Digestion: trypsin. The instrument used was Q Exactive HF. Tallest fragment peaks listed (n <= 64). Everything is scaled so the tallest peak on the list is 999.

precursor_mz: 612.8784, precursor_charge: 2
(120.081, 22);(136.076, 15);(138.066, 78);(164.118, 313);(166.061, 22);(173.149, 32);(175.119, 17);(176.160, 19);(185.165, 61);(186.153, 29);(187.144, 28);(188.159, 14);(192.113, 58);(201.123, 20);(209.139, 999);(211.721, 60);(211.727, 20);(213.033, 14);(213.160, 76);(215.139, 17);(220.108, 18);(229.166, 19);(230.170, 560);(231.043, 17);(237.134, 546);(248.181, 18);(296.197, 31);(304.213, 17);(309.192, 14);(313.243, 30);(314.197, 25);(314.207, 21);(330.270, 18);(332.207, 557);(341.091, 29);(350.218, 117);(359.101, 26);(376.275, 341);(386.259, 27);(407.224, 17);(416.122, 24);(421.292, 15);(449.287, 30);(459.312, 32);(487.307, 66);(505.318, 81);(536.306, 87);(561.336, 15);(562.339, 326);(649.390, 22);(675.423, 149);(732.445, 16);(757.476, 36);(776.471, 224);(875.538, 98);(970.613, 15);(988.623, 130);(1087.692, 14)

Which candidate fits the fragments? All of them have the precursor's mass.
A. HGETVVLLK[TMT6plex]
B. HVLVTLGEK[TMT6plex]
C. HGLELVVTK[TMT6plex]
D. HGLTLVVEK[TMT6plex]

Candidate B, HVLVTLGEK[TMT6plex]. How many b and y ions match? 2 for A, 11 for B, 2 for C and 3 for D.

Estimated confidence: 0.99
Peak annotations:
| m/z | ion |
|---|---|
| 209.139 | a2 |
| 230.170 | intact tag |
| 237.134 | b2 |
| 376.275 | y1 |
| 562.339 | y3 |
| 776.471 | y5 |
| 675.423 | y4 |
| 988.623 | y7 |
| 350.218 | b3 |
| 875.538 | y6 |
| 505.318 | y2 |
| 213.160 | VL internal |
| 487.307 | y2-H2O |
| 185.165 | VL-CO internal |
| 296.197 | LVT-H2O internal |
| 449.287 | b4 |
| 187.144 | TL-CO internal |
| 314.207 | LVT internal |
| 201.123 | VT internal |
| 215.139 | TL internal |
| 970.613 | y7-H2O |
| 421.292 | a4 |
| 1087.692 | y8 |